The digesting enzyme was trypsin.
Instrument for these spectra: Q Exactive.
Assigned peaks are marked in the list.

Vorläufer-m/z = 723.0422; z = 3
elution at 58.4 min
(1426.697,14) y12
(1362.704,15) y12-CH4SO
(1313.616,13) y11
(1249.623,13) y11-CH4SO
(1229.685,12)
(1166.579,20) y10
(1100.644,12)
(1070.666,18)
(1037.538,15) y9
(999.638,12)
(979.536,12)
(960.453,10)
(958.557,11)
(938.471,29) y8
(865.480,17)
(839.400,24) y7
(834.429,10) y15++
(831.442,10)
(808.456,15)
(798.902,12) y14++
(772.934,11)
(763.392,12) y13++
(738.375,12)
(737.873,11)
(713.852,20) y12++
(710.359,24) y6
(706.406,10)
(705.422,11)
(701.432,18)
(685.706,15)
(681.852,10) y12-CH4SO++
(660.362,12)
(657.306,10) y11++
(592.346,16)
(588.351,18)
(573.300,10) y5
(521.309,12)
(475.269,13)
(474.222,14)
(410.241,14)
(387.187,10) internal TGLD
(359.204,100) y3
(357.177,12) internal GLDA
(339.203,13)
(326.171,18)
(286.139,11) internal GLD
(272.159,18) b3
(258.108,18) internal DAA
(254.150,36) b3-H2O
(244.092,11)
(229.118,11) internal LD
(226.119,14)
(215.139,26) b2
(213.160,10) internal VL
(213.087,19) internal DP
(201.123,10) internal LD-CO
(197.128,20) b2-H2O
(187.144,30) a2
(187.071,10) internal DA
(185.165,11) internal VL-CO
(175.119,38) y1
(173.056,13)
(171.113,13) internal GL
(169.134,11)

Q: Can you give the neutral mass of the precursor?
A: A neutral mass of 2166.105 Da follows from (m/z − 1.00728) × 3.

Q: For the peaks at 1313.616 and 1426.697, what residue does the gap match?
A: The gap amounts to 113.081; the matching residue is leucine or isoleucine (L/I) at residue mass 113.084.

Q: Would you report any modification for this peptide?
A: Yes. Modification list: oxidation on M10.

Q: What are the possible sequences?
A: LTGLDAAVLM[Oxidation]EVVEHVDPSR
Conf.: 0.99

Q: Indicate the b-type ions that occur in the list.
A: b2 and b3.